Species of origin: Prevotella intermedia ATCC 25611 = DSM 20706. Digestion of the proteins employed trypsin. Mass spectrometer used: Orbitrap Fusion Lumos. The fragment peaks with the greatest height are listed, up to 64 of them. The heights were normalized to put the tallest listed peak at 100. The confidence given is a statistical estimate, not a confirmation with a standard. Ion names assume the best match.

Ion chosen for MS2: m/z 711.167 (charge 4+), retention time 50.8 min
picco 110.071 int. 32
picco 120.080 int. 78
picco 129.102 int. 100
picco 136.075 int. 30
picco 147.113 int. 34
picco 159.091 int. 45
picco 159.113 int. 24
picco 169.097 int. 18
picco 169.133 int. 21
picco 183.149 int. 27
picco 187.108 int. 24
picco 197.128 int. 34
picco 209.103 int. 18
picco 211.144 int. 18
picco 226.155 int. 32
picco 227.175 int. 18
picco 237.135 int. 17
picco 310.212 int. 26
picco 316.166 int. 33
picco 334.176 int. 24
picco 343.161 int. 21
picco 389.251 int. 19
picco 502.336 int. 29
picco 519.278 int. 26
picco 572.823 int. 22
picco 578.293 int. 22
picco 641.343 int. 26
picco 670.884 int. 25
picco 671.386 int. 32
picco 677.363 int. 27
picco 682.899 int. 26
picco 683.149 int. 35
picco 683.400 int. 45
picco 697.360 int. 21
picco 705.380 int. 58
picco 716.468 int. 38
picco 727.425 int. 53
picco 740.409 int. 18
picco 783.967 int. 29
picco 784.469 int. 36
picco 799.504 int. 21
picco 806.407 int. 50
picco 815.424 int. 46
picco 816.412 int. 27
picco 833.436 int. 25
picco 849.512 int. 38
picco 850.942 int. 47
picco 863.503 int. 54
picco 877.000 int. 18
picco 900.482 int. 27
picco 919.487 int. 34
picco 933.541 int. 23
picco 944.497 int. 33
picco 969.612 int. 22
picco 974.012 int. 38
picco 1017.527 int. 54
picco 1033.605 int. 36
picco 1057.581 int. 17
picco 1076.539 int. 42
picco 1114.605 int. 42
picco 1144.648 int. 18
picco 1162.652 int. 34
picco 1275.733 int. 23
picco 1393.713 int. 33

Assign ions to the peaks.
147.113 is y1, 389.251 is y3, 502.336 is y4, 716.468 is y6, 863.503 is y7, 1033.605 is y9, 1162.652 is y10, 1275.733 is y11, 849.512 is y15++, 682.899 is y24++++, 211.144 is b2, 919.487 is b8, 572.823 is b10++, 670.884 is b12++, 727.425 is b13++, 783.967 is b14++, 933.541 is b17++, 129.102 is y1-H2O, 799.504 is y7-CH4SO, 969.612 is y9-CH4SO, 183.149 is a2, 310.212 is internal-PVI, 578.293 is internal-PETIH, 677.363 is internal-PETIHV, 110.071 is imm. H, 671.386 is b12++ M+1, 683.149 is y24++++ M+1, 683.400 is y24++++ M+2, 784.469 is b14++ M+1

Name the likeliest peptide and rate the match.
LPETIHVEPKPVIIIEGIM[Oxidation]TLLNKK (99%)
Another precursor seems to contribute: VSFVAHVGFLGWQSVKEDK, charge 3, m/z 711.71; its peaks: 187.108 is b2, 334.176 is b3, 519.278 is y4, 641.343 is b6, 705.380 is y6, 740.409 is b7, 833.436 is y7, 944.497 is b9, 1057.581 is b10, 1076.539 is y9, 1114.605 is b11, 1393.713 is y12